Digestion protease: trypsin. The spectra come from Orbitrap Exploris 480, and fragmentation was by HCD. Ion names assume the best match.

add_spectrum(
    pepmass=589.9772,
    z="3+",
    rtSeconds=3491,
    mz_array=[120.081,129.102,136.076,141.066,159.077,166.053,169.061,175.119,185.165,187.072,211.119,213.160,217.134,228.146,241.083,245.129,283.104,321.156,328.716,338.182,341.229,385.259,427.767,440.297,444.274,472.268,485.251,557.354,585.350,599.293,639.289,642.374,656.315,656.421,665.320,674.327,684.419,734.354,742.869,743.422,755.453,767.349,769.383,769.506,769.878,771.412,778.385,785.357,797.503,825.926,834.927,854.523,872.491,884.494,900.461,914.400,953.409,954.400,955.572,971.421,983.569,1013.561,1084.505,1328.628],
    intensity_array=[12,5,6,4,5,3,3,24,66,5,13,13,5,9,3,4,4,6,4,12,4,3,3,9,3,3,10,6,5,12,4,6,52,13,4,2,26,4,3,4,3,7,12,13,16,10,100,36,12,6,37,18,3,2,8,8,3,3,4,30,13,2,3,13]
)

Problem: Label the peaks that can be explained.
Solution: 120.081 is F immonium, 136.076 is Y immonium, 159.077 is int(GE-CO), 169.061 is int(GE-H2O), 175.119 is y1, 185.165 is a2, 187.072 is int(GE), 213.160 is b2, 217.134 is int(PF-CO), 228.146 is int(AR), 245.129 is int(PF), 321.156 is y2-NH3, 338.182 is y2, 341.229 is int(IAR), 427.767 is b8++, 440.297 is b4, 472.268 is int(ARPF), 485.251 is y3, 599.293 is y4, 639.289 is y5-NH3, 656.315 is y5, 656.421 is a6, 684.419 is b6, 734.354 is y12-NH3++, 742.869 is y12++, 767.349 is y6-H2O, 769.383 is y13-H2O++, 769.506 is a7, 769.878 is y13-NH3++, 778.385 is y13++, 785.357 is y6, 797.503 is b7, 825.926 is y14-H2O++, 834.927 is y14++, 854.523 is b8, 914.400 is y7, 953.409 is y8-H2O, 954.400 is y8-NH3, 955.572 is a9, 971.421 is y8, 983.569 is b9, 1084.505 is y9, 1328.628 is y11

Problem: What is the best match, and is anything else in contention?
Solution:
1. VIARPFLGEEGNFYR (99%)

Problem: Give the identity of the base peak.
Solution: For m/z 778.385, the assignment is y13++: the last 13 residues (ARPFLGEEGNFYR), charge 2+.